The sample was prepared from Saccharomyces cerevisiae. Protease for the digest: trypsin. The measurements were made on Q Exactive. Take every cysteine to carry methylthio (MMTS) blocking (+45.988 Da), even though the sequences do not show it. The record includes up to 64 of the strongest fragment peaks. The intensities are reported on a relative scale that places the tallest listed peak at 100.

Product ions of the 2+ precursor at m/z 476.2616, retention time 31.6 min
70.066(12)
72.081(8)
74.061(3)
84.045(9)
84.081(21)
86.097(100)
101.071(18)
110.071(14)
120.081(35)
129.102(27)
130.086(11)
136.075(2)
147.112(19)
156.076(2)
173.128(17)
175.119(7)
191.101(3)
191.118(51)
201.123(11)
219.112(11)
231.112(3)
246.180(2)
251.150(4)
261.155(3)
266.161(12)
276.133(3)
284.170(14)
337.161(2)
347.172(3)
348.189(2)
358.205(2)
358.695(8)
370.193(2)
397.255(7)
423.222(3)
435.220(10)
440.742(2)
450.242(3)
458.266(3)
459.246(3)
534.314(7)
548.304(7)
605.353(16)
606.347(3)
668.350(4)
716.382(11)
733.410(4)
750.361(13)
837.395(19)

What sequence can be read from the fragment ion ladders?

The 2+ precursor at m/z 476.2616 corresponds to a neutral mass of 950.509 Da.

Reading from the C-terminal end, the y series starts at water plus a proton (19.018):
y1 147.112: +128.094 = K
y2 284.170: +137.058 = H
y3 397.255: +113.085 = L/I
y4 534.314: +137.059 = H
y5 605.353: +71.039 = A
y6 733.410: +128.057 = Q
The gap from the last y ion to the whole peptide (MH+) is 218.11, which corresponds to possibly A + F (order not shown)

b fragments, read from the N-terminus, starting with one proton (1.007):
b2 219.112: +218.105 = possibly A + F (order not shown)
b3 347.172: +128.060 = Q
b 668.350: +321.178 = an open gap
Difference between MH+ less water and the last b ion: 265.16 = possibly H + K (order not shown)

Combined: [218.105 Da]QAHLHK. These steps give only the mass of each gap. Each L may be isoleucine.

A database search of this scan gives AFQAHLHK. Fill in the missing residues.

218.105: AF, 218.106 by calculation
The peptide's calculated mass is 950.509 Da.

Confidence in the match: 99%
What each peak is:
86.097: L/I immonium
191.118: a2+
120.081: F immonium
129.102: y1-H2O+
84.081: K-NH3 immonium
147.112: y1+
101.071: Q immonium
605.353: y5+
110.071: H immonium
284.170: y2+
266.161: y2-H2O+
716.382: y6-NH3+
130.086: y1-NH3+
219.112: b2+
84.045: Q-NH3 immonium
358.695: y6-NH3++
534.314: y4+
397.255: y3+
251.150: internal HL
733.410: y6+
668.350: b6+
450.242: internal QAHL
459.246: internal AHLH
347.172: b3+
276.133: internal FQ
337.161: internal QAH
440.742: y7++